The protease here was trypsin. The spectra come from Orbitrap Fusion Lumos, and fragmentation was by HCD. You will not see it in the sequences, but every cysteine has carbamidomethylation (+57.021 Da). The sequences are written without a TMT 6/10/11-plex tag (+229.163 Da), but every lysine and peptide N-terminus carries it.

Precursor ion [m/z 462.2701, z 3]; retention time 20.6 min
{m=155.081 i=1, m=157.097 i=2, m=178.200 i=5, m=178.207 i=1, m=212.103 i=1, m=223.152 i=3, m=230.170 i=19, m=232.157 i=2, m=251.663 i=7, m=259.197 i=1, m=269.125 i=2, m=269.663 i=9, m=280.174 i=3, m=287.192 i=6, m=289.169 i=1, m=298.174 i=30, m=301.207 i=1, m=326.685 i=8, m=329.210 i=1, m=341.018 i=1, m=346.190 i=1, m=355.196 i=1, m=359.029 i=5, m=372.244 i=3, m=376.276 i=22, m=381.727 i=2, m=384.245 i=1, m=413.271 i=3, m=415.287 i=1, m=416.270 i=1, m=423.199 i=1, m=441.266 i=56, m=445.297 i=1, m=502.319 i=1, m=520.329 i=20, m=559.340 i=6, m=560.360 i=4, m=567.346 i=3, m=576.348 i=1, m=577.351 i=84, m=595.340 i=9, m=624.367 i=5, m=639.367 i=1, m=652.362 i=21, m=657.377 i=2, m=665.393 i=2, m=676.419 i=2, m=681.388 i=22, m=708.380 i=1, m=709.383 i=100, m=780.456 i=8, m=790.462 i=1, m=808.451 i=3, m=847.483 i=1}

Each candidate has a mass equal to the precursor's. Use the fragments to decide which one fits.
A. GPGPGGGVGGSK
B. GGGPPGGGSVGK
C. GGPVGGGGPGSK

Candidate A. b and y ions matched in the spectrum: 14 for A, 7 for B and 5 for C.

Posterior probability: 99%
Explained peaks: 709.383 = b7, 577.351 = y4, 441.266 = b3, 681.388 = a7, 376.276 = y1, 652.362 = b6, 520.329 = y3, 230.170 = whole tag, 595.340 = b5, 780.456 = a8, 251.663 = y3-H2O^2, 287.192 = b1, 559.340 = y4-H2O, 624.367 = a6, 413.271 = a3, 280.174 = y4-H2O^2, 223.152 = y2-H2O^2, 567.346 = a5, 808.451 = b8, 269.125 = GPGG internal, 232.157 = y2^2, 676.419 = y5, 157.097 = GV internal, 847.483 = y8, 423.199 = PGPGGG internal, 445.297 = y2-H2O, 384.245 = b2, 212.103 = GPG internal, 155.081 = PG internal, 259.197 = a1, 502.319 = y3-H2O, 790.462 = y7